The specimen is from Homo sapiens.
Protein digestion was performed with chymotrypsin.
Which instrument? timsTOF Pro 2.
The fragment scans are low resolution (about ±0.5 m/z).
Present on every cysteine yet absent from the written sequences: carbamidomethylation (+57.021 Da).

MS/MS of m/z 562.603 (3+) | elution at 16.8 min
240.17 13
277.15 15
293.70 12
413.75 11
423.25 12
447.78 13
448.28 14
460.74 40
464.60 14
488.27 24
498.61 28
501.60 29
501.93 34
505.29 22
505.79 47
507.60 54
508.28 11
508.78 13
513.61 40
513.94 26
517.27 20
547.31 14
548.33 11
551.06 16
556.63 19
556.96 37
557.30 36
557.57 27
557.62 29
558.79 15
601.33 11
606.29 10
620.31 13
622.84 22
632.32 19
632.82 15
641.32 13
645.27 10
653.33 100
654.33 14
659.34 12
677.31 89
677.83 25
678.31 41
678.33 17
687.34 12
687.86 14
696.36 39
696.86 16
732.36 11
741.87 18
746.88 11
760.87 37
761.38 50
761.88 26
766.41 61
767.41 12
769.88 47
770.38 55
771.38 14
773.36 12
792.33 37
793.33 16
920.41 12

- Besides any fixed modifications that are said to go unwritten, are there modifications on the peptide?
  Negative.

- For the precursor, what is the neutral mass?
  First m/z − 1.00728, then × 3: 1684.787 Da.

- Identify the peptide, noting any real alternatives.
    FGKNDDDKLTEKEF (secure)

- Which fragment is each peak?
  y3 (423.25) | y7^2 (447.78) | b8^2 (460.74) | y8^2 (505.29) | y13^3 (513.61) | b9^2 (517.27) | precursor-H2O^3 (556.96) | y10^2 (620.31) | b11^2 (632.32) | y5 (653.33) | y5 isotope (654.33) | b6-H2O (659.34) | b6 or y11^2 (677.31) | b12^2 (696.36) | b13^2 (760.87) | y6 (766.41) | y6 isotope (767.41) | y13^2 (769.88) | b7 (792.33) | b7 isotope (793.33) | b8 (920.41)

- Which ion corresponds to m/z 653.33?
  m/z 653.33: y5, the last 5 residues (TEKEF), charge 1+.

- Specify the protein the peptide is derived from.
  Recoverin (RCVRN, P35243), residues 159 to 172.